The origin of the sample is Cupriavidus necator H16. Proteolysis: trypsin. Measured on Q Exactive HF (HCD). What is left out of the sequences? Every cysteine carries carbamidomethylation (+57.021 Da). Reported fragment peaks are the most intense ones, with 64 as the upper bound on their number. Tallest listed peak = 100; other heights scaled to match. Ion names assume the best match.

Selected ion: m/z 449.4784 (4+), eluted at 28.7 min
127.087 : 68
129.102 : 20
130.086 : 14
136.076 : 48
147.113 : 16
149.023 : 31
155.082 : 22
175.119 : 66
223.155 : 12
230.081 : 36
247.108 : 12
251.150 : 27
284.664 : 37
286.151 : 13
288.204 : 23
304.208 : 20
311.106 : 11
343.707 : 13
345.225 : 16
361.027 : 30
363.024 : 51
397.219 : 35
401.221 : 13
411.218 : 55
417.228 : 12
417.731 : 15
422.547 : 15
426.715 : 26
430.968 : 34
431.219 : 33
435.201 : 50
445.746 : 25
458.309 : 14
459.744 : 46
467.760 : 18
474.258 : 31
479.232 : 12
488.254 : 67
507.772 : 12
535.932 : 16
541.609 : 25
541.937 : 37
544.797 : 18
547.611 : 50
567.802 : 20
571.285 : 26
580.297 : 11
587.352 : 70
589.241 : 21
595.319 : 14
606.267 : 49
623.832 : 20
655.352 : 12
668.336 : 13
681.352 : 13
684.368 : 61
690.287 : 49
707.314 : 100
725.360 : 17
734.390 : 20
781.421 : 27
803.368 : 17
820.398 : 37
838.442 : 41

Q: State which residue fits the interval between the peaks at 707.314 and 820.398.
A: Here the gap is 113.084, a match for leucine or isoleucine (L/I) with its residue mass of 113.084.

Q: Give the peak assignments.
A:
127.087: a_2
155.082: b_2
175.119: y_1
223.155: int. LH-CO
251.150: int. LH
286.151: y_2-H2O
397.219: b_11³⁺
435.201: y_3
479.232: y_8²⁺
488.254: b_9²⁺
544.797: b_10²⁺
547.611: y_14³⁺
589.241: y_5-NH3
595.319: b_11²⁺
606.267: y_5
623.832: b_12²⁺
668.336: int. PGREVE
690.287: y_6-NH3
707.314: y_6
725.360: b_7
803.368: y_7-NH3
820.398: y_7
838.442: b_8

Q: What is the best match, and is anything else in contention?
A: GPGREVELHLTGNMER (0.99)

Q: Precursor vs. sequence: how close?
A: The deviation from the calculated m/z of 449.4783 is +0.1 ppm.

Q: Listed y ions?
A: y1, y3, y5, y6, y7, y8 and y14.

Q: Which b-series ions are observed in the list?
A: b2, b7, b8, b9, b10, b11 and b12.